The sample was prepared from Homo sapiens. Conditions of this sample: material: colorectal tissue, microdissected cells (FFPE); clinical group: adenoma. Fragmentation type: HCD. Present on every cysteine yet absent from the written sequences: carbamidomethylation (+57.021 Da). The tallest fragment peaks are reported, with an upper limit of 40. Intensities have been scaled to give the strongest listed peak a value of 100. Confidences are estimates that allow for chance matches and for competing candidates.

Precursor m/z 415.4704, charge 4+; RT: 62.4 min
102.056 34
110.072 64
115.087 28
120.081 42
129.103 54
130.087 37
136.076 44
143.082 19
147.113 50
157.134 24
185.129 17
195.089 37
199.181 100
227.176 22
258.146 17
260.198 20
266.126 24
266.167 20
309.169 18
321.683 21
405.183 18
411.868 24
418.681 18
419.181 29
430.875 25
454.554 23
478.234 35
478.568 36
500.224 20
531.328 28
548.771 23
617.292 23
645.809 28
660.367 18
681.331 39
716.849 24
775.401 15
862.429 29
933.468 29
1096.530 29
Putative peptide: LLAAGHYASDEVREK (firm)
PTMs: none; Chemical formula: C72H115N21O24; Calculated monoisotopic mass: 1657.8424 Da; Cleavages seen: 11 of 14; From protein: Spectrin alpha chain, non-erythrocytic 1 (SPTAN1, Q13813); Residues: 427-441; Observed mass: 1657.852 Da
Interpreted peaks: a2 = 199.181, imm(H) = 110.072, y1-H2O = 129.103, y1 = 147.113, imm(Y) = 136.076, y12++ = 681.331, int(GH) = 195.089, y1-NH3 = 130.087, y13+++ M+1 = 478.568, y13+++ = 478.234, imm(E) = 102.056, y7 = 862.429, y9 = 1096.530, y8 = 933.468, y4 = 531.328, y11++ = 645.809, int(AA-CO) = 115.087, y11+++ = 430.875, int(LA-CO) = 157.134, int(AGH) = 266.126, y13++ = 716.849, y10+++ = 411.868, y12+++ = 454.554, y9++ = 548.771, b2 = 227.176, y5-H2O++ = 321.683, y4++ = 266.167, int(AA) = 143.082, y5 = 660.367, y2-H2O = 258.146, int(LA) = 185.129, y6 = 775.401